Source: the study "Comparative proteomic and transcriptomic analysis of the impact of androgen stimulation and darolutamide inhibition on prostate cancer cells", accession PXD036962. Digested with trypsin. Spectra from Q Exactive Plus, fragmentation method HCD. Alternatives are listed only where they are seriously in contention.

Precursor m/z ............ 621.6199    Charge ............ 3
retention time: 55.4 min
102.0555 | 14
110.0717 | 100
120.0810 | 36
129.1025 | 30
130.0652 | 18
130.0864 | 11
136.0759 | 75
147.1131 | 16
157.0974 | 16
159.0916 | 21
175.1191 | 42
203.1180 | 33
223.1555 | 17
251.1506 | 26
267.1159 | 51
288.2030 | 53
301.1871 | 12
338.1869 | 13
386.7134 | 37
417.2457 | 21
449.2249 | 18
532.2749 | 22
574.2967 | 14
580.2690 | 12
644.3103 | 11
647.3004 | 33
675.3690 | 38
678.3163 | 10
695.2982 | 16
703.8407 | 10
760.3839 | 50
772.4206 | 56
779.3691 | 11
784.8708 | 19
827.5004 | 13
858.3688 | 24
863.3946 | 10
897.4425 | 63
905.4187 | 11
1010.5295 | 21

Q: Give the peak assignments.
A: 110.0717 [imm(H)], 136.0759 [imm(Y)], 897.4425 [y7], 288.2030 [y2], 267.1159 [a2], 760.3839 [y6], 175.1191 [y1], 120.0810 [imm(F)], 647.3004 [y5], 251.1506 [HL internal], 532.2749 [y4], 1010.5295 [y8], 417.2457 [y3], 784.8708 [y12^2], 449.2249 [y7^2], 223.1555 [HL-CO internal], 574.2967 [y9^2], 102.0555 [imm(E)]

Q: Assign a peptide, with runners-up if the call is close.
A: M[+15.9949]FYEEHLHLDDEIR
Conf.: 99%

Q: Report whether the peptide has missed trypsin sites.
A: It has none.